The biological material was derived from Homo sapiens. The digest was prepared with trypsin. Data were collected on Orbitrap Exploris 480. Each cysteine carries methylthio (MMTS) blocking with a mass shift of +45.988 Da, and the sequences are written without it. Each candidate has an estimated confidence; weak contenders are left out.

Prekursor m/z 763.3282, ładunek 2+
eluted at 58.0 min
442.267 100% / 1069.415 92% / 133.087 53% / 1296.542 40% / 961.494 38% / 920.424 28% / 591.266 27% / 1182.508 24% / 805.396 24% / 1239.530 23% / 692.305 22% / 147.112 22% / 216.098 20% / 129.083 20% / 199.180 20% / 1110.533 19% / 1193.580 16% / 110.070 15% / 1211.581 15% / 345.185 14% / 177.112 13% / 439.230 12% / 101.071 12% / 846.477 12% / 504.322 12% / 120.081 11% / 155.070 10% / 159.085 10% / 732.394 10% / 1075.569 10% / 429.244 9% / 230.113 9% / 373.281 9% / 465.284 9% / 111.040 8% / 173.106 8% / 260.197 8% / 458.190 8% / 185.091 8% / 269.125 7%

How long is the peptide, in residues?
A total of 15 residues.

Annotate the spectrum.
{"147.112": "y1+ +K", "442.267": "y4+ +PPT", "591.266": "y5+ +C", "692.305": "y6+ +T", "805.396": "y7+ +L", "920.424": "y8+ +D", "1069.415": "y9+ +C", "1182.508": "y10+ +L", "1239.530": "y11+ +G", "1296.542": "y12+ +G", "230.113": "b3+ +GAT", "269.125": "b4-H2O+", "439.230": "b6-H2O+", "101.071": "a2+", "216.098": "internal-TGG"}

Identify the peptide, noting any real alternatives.
GATGGLCDLTCPPTK
Confidence: near certain

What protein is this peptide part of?
Mucin-5B (MUC5B, Q9HC84), residues 5349 to 5363.

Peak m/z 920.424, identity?
The ion at m/z 920.424 is y8+, corresponding to the last 8 residues (DLTCPPTK), charge 1+.